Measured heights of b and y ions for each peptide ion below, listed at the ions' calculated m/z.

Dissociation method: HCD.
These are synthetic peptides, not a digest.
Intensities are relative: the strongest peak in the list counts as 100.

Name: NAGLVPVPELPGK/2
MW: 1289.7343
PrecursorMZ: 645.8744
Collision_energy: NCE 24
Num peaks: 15
186.087 12 b2
243.109 23 b3
301.187 8 y3
356.193 55 b4
414.271 2 y4
418.747 3 y8++
455.261 34 b5
468.282 1 y9++
640.366 12 y6
651.382 1 b7
836.488 100 y8
935.556 20 y9
990.562 1 b10
1048.640 2 y10
1105.662 5 y11

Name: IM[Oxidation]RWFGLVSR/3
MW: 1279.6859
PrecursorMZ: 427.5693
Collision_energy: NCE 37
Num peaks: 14
175.119 64 y1
261.127 1 b2
262.151 41 y2
302.157 3 b4++
361.219 73 y3
417.228 22 b3
474.303 27 y4
510.791 23 y8++
531.325 100 y5
584.308 13 y9++
603.307 6 b4
678.393 31 y6
807.397 13 b6
864.473 29 y7

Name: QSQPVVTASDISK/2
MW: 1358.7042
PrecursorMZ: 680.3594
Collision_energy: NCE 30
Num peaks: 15
147.113 4 y1
216.098 11 b2
234.145 10 y2
344.156 19 b3
347.229 6 y3
462.256 3 y4
508.785 18 y10++
549.288 9 y5
620.325 13 y6
721.373 44 y7
820.441 38 y8
919.509 10 y9
1016.562 100 y10
1144.621 6 y11
1231.653 2 y12

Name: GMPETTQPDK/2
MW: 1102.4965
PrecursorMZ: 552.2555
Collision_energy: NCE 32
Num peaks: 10
147.113 6 y1
189.069 4 b2
262.140 2 y2
359.193 22 y3
458.225 100 y8++
487.251 1 y4
588.299 5 y5
689.346 30 y6
818.389 18 y7
915.442 29 y8